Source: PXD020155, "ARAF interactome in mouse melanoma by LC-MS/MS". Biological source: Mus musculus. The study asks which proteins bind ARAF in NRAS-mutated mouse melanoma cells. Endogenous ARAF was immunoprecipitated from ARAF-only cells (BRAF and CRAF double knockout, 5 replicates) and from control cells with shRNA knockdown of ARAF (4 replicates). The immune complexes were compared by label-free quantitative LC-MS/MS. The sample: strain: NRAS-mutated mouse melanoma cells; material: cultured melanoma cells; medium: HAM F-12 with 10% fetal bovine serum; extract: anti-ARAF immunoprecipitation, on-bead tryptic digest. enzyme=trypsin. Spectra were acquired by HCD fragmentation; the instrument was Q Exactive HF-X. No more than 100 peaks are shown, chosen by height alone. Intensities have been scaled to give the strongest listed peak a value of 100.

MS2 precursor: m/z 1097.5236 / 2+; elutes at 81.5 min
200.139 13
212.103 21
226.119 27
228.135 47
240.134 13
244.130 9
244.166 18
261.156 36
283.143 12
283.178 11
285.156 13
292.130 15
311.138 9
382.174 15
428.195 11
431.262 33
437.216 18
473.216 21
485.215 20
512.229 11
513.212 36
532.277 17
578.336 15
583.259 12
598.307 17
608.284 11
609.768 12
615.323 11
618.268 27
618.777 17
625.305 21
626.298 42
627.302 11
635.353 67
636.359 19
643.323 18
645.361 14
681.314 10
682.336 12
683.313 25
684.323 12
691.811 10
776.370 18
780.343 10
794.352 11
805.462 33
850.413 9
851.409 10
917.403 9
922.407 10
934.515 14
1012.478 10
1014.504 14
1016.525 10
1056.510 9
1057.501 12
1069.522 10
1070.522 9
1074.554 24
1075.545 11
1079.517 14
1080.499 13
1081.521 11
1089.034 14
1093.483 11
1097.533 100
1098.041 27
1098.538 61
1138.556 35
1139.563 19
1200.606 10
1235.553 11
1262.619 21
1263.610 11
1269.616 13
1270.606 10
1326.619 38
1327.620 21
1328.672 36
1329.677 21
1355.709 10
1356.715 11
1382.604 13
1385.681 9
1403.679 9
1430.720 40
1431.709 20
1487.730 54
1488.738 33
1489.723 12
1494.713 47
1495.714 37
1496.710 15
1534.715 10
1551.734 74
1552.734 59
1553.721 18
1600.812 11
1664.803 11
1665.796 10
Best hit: GIGMGNLGPAGMGM(ox)EGIGFGINK - 99%
Mods: oxidation on M14
Elemental formula: C93H152N26O29S3
Precursor error: -2.5 ppm
Share of listed intensity explained: 65%
Protein match: Heterogeneous nuclear ribonucleoprotein M (Hnrnpm, Q9D0E1)
Observed mass: 2193.033 Da
Residues whose order the peaks leave open: G1-I2, M4-N6, P9-A10, G13-M14, G16-I17, G20-I21, N22-K23
Fragment annotation: a3 = 200.139, GPA internal = 226.119, b3 = 228.135, y2-NH3 = 244.130, y2 = 261.156, GPAG internal = 283.143, GNL internal = 285.156, y4 = 431.262, b6-H2O = 512.229, b6-NH3 = 513.212, y5 = 578.336, b7-H2O = 625.305, b7-NH3 = 626.298, b7-NH3+i = 627.302, y6 = 635.353, y6+i = 636.359, b7 = 643.323, b8-H2O = 682.336, b8-NH3 = 683.313, y16(2+) = 776.370, y8 = 805.462, b10-H2O = 850.413, b10-NH3 = 851.409, y9 = 934.515, y21(2+) = 1012.478, b12 = 1056.510, y11-CH4SO = 1074.554, parent(2+) = 1097.533, parent(2+)+i = 1098.041, parent(2+)+2i = 1098.538, y11 = 1138.556, y11+i = 1139.563, y13-CH4SO = 1262.619, y12 = 1269.616, y13 = 1326.619, y13+i = 1327.620, y15-CH4SO = 1430.720, y16-CH4SO = 1487.730, y16-CH4SO+i = 1488.738, y15 = 1494.713, b17-CH4SO = 1495.714, b17-CH4SO+i = 1496.710, y16-NH3 = 1534.715, y16 = 1551.734, b18-CH4SO = 1552.734, y17-CH4SO = 1600.812, y17 = 1664.803, y17+i = 1665.796